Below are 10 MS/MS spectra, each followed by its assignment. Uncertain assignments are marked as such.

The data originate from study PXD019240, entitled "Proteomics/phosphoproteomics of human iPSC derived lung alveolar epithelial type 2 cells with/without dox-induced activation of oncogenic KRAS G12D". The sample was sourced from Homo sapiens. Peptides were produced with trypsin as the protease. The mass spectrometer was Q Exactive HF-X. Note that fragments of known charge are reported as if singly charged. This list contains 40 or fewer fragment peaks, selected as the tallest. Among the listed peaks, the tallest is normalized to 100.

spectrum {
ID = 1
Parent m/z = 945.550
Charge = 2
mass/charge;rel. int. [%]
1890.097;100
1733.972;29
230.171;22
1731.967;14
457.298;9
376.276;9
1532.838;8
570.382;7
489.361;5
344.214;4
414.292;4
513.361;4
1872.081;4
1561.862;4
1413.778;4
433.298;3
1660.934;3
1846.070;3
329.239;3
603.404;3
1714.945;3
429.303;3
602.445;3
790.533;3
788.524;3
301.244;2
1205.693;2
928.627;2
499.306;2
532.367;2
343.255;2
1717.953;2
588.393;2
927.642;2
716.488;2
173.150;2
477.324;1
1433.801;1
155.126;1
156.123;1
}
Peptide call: (+229.16)-VQVEYK(+229.16)GETK(+229.16) with a sodium ion in place of a proton (+21.982 Da); the site is not settled 0.40; alternatively other 0.60
Marked peaks:
intact tag: 230.171
a1: 301.244
b1: 329.239
y1: 376.276
a2: 429.303
b2: 457.298
y2: 477.324
y6: 1205.693
b8: 1413.778
y8: 1433.801
y9: 1561.862
prec: 1890.097

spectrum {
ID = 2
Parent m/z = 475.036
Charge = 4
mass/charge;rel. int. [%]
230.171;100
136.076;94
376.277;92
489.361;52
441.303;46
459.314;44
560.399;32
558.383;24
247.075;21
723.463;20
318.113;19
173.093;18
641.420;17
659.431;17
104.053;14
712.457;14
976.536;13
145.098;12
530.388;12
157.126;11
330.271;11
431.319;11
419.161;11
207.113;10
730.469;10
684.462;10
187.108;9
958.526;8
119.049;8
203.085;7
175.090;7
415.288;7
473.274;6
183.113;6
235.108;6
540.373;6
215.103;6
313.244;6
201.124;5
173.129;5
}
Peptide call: K(+229.16)TVTAMDVVYALK(+229.16) 0.98
Marked peaks:
imm. M: 104.053
imm. Y: 136.076
internal TA-CO: 145.098
internal TA: 173.093
internal TV-CO: 173.129
internal AM-CO: 175.090
internal TV-H2O: 183.113
internal DV-CO: 187.108
internal TV: 201.124
internal AM: 203.085
internal YA-CO: 207.113
internal DV: 215.103
intact tag: 230.171
internal YA: 235.108
internal MD: 247.075
internal AMD: 318.113
a1: 330.271
y1: 376.277
internal TAMD: 419.161
a2: 431.319
b2-H2O: 441.303
b2: 459.314
y2: 489.361
a3: 530.388
b3-H2O: 540.373
b3: 558.383
y3: 560.399
b4-H2O: 641.420
b4: 659.431
b5-H2O: 712.457
y4: 723.463
b5: 730.469
b7-H2O: 958.526
b7: 976.536

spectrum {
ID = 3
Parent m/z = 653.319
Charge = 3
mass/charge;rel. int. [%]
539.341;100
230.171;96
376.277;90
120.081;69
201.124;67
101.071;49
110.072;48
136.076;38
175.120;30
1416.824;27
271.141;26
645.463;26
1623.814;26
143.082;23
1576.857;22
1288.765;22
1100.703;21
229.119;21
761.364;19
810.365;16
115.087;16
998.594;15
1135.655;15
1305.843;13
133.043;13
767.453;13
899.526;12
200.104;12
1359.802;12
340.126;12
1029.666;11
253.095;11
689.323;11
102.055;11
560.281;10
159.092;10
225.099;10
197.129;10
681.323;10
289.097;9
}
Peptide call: DLISHDEM(+15.99)FSDIYK(+229.16) 0.90
Marked peaks:
imm. E: 102.055
imm. H: 110.072
imm. F: 120.081
imm. Y: 136.076
a2: 201.124
internal SH: 225.099
b2: 229.119
intact tag: 230.171
internal HD: 253.095
internal SHD: 340.126
y1: 376.277
y2: 539.341
b6: 681.323
y4: 767.453
b7: 810.365

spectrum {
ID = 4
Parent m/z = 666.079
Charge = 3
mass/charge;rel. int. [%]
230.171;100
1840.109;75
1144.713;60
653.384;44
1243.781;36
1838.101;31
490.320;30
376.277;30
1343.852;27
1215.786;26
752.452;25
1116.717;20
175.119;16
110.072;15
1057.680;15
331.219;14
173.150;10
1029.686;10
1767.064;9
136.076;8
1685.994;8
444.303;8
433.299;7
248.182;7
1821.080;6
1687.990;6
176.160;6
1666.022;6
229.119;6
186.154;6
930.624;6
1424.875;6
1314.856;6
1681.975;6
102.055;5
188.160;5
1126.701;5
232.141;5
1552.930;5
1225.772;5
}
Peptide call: (+229.16)-TLQK(+229.16)QSVVYGGK(+229.16) isolated at M+1 0.99
Marked peaks:
imm. Y: 136.076
intact tag: 230.171
b1: 331.219
y1: 376.277
y2: 433.299
b2: 444.303
y3: 490.320
y4: 653.384
y5: 752.452
a5: 1029.686
b5: 1057.680
a6: 1116.717
b6-H2O: 1126.701
b6: 1144.713
a7: 1215.786
b7-H2O: 1225.772
b7: 1243.781

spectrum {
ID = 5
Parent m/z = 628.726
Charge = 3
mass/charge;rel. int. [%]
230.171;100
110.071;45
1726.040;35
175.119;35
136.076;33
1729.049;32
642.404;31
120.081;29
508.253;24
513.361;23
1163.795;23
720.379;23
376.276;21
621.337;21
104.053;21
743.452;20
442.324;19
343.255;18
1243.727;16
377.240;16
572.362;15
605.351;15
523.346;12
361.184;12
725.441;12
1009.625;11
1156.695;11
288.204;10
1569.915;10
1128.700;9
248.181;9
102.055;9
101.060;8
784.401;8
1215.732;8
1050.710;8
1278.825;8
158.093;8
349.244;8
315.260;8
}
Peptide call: (+229.16)-FLDDLGLK(+229.16)FK(+229.16) isolated at M+1 0.99
Marked peaks:
imm. F: 120.081
intact tag: 230.171
a1: 349.244
y1: 376.276
b1: 377.240
y2: 523.346
b3: 605.351
b4: 720.379
y5: 1050.710
y6: 1163.795
y7: 1278.825

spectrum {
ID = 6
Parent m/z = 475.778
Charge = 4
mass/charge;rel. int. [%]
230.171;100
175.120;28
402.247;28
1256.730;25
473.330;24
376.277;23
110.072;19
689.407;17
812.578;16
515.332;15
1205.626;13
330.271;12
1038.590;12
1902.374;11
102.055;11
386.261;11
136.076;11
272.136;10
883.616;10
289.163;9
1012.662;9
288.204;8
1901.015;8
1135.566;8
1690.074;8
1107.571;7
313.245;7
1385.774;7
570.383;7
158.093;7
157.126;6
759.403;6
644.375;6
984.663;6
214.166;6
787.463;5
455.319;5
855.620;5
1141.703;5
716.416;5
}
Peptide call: K(+229.16)PK(+229.16)AEEDEILNR 0.95
Marked peaks:
imm. E: 102.055
y1-NH3: 158.093
y1: 175.120
intact tag: 230.171
y2-NH3: 272.136
y2: 289.163
a1: 330.271
y3: 402.247
b2: 455.319
y4: 515.332
y5: 644.375
y6: 759.403
b3: 812.578
a4: 855.620
b4: 883.616
a5: 984.663
b5: 1012.662
b6: 1141.703
b7: 1256.730
b8: 1385.774

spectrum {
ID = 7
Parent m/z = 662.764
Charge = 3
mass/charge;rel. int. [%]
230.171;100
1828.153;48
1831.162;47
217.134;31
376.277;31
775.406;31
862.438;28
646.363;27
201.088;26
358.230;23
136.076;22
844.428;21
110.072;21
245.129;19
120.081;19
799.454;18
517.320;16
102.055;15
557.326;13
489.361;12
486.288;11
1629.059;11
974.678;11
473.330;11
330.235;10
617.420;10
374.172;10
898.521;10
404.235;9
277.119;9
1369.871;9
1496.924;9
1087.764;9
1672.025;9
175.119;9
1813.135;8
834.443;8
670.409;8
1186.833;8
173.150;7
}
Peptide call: (+229.16)-QQALEVIK(+229.16)QLK(+229.16) isolated at M+1 0.99
Marked peaks:
imm. E: 102.055
intact tag: 230.171
a1: 330.235
b1: 358.230
y1: 376.277
b2: 486.288
y2: 489.361
b3: 557.326
y3: 617.420
b4: 670.409
b5: 799.454
b6: 898.521
y4: 974.678
y5: 1087.764
y6: 1186.833
b9: 1496.924

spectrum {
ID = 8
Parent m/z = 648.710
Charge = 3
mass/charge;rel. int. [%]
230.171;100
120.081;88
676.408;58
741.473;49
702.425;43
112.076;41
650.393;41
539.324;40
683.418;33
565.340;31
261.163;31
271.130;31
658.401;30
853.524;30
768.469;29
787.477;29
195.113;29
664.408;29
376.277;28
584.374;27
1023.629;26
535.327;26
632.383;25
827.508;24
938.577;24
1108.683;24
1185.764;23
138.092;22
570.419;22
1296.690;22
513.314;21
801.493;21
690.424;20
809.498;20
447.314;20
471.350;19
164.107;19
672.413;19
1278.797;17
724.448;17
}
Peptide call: (+229.16)-AVLK(+100.02)FAAATGATPIAGR 0.40; alternatively other 0.60
Marked peaks:
imm. F: 120.081
intact tag: 230.171
y5: 513.314
b4-NH3: 724.448
b4: 741.473

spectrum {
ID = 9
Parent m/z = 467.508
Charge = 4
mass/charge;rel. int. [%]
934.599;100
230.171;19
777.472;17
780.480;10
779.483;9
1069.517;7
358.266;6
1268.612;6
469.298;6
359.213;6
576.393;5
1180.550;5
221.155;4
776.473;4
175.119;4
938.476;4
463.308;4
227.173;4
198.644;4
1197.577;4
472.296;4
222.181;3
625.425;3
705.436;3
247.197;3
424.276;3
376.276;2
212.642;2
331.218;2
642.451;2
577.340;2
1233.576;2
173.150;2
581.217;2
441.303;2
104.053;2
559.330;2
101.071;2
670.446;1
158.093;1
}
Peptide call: (+229.16)-KLQAQMK(+229.16)DC(+57.02)MR 0.90; alternatively K(+229.16)LQAQMK(+229.16)DC(+57.02)MR 0.05
Localization is not certain.
Marked peaks for the first candidate:
imm. Q: 101.071
imm. M: 104.053
y1-NH3: 158.093
y1: 175.119
b2-H2O^2: 227.173
intact tag: 230.171
b1: 358.266
y4: 581.217
a4: 642.451
b4: 670.446
y5: 938.476
y6: 1069.517
y7-NH3: 1180.550
y7: 1197.577
y8: 1268.612

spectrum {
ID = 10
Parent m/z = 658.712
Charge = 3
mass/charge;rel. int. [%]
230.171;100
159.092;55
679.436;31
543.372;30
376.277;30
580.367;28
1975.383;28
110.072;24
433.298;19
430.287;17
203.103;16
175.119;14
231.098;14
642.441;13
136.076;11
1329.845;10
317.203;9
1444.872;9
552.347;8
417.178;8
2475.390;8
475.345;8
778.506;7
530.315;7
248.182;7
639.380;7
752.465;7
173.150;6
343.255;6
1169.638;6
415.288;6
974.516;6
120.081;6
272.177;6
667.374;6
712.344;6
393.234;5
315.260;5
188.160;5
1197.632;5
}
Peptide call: TEWLDGK(+229.16)HVVFGK(+229.16) 0.99
Marked peaks:
imm. H: 110.072
imm. F: 120.081
imm. W: 159.092
a2: 203.103
intact tag: 230.171
b2: 231.098
y1: 376.277
y2-H2O: 415.288
b3: 417.178
y2: 433.298
internal DGK(+229.16): 530.315
internal GK(+229.16)H: 552.347
y3: 580.367
internal DGK(+229.16)H: 667.374
y4: 679.436
y5: 778.506
y8: 1329.845
y9: 1444.872